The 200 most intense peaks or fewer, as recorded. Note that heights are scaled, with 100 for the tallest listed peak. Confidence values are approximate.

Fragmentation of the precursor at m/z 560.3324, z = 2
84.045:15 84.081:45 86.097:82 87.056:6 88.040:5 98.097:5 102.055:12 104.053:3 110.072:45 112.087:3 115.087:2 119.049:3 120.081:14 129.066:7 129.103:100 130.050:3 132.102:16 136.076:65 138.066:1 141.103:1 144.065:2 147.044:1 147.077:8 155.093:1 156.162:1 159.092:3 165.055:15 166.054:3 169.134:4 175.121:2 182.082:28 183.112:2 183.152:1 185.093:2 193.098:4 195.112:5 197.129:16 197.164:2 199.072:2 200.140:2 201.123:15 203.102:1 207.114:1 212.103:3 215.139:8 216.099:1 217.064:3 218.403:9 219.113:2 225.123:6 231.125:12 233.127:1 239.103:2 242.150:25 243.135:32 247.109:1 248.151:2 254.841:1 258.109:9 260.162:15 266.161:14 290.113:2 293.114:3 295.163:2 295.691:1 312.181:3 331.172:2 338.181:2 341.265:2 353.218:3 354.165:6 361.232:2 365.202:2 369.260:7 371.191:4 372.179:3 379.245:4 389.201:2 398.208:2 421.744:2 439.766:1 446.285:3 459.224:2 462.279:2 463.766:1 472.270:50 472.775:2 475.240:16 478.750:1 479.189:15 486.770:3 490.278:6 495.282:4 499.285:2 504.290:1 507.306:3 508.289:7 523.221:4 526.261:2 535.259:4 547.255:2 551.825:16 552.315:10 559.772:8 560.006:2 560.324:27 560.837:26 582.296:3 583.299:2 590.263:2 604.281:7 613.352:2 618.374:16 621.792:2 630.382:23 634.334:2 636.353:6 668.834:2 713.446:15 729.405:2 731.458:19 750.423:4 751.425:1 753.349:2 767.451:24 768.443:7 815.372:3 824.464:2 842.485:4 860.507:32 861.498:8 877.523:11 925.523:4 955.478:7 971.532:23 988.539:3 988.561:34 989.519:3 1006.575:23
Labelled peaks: 132.102 y1 +L | 260.162 y2 +Q | 389.201 y3 +E | 630.382 y5 +KL | 767.451 y6 +H | 225.123 b2 +[Gln->pyro-Glu]-QL | 353.218 b3 +K | 490.278 b4 +H | 618.374 b5 +K | 731.458 b6 +L | 860.507 b7 +E | 988.561 b8 +Q | 242.150 y2-H2O | 243.135 y2-NH3 | 371.191 y3-H2O | 372.179 y3-NH3 | 613.352 y5-NH3 | 750.423 y6-NH3 | 877.523 y7-H2O | 439.766 y7-NH3++ | 207.114 b2-H2O | 472.270 b4-H2O | 713.446 b6-H2O | 842.485 b7-H2O | 421.744 b7-H2O++ | 971.532 b8-NH3 | 84.045 a1 | 197.129 a2 | 551.825 p-NH3++ | 258.109 int(EQ) | 266.161 int(KH) | 379.245 int(LKH) | 499.285 int(KLEQ) | 508.289 int(HKLE) | 84.081 imm(K-NH3) | 86.097 imm(L/I) | 102.055 imm(E) | 110.072 imm(H) | 751.425 y6-NH3 iso1
Peptide call: [Gln->pyro-Glu]-QLKHKLEQL, 0.99
Modifications: cyclisation to pyroglutamate on the N-terminus
Chemical formula: C51H86N14O14
Precursor error: +4.9 ppm
Explained intensity: 50%
Bonds covered: 7 of 8
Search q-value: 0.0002
Protein: Myc proto-oncogene protein (MYC, P01106)
Protein's organism: Homo sapiens
Stretches of unproven order: Q1-L2

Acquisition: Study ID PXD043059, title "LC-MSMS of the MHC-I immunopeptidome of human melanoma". The sample material stems from Homo sapiens. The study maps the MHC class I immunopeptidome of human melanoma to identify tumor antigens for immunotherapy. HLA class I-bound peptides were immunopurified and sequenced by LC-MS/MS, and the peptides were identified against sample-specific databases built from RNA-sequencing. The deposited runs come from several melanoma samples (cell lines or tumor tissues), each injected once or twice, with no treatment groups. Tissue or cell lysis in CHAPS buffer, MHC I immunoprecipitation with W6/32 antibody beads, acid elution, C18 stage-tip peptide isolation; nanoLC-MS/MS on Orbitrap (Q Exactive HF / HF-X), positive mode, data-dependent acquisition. Recorded for this sample: extract: MHC class I immunoprecipitated peptides. The peptides went into the measurement without being digested by a protease.